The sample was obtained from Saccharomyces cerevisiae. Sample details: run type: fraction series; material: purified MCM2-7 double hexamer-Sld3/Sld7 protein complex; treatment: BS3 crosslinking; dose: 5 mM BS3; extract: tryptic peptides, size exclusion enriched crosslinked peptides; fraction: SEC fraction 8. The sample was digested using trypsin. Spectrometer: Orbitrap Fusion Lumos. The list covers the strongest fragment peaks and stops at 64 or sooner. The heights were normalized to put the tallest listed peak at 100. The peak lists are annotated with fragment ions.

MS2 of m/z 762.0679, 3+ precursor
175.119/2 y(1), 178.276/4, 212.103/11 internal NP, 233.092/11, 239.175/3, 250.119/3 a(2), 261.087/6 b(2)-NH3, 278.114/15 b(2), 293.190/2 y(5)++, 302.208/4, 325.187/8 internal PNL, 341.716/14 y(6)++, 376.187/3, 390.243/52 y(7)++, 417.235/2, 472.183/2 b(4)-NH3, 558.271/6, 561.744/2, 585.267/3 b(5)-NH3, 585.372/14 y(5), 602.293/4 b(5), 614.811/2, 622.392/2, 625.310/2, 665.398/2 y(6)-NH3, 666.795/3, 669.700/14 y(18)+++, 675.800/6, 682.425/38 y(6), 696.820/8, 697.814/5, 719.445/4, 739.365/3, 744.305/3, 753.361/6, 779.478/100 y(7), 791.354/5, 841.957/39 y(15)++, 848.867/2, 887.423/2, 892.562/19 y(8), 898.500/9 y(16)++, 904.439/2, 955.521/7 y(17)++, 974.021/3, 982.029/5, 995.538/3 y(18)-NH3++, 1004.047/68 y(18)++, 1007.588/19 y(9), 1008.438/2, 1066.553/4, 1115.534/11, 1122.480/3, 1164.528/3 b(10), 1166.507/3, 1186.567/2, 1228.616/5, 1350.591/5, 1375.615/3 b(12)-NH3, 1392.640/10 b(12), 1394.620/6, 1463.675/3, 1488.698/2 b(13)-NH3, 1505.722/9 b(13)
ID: YNPNLPVTENIDLPPPLLSR, carrying a sodium ion in place of a proton (+21.982 Da) at an undetermined site
Match confidence: highly likely